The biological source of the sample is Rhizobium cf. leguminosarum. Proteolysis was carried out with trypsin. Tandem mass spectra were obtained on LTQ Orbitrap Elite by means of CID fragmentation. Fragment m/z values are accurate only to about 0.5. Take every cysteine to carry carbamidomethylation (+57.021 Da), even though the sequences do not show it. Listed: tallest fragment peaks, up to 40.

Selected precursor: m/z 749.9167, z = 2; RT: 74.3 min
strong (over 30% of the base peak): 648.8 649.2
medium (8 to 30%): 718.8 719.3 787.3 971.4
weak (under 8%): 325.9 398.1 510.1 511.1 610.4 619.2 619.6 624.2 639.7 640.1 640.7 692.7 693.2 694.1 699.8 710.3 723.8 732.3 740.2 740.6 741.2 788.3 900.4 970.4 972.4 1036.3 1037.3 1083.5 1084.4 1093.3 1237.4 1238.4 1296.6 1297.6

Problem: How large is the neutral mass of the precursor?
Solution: That works out to 1497.819 Da: (m/z − 1.00728) × 2.

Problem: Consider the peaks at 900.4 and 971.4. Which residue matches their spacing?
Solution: The peaks are 71.0 apart, matching alanine (A) with residue mass 71.0.

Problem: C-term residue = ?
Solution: It is lysine (K).

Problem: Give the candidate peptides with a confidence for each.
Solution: TTPDIALYLLNHK
Posterior probability: 0.99

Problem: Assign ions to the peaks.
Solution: 398.1 -> y3, 510.1 -> b5-H2O, 511.1 -> y4, 624.2 -> y5, 648.8 -> y11^2, 694.1 -> b7-H2O, 787.3 -> y6, 788.3 -> y6 iso1, 900.4 -> y7, 970.4 -> b9-H2O, 971.4 -> y8, 972.4 -> y8 iso1, 1083.5 -> b10-H2O, 1296.6 -> y11, 1297.6 -> y11 iso1

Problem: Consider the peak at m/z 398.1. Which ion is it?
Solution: Identity of m/z 398.1: y3 - the last 3 residues (NHK), charge 1+.

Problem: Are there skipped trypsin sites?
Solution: Count: 0.

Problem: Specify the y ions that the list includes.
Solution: y3, y4, y5, y6, y7, y8 and y11.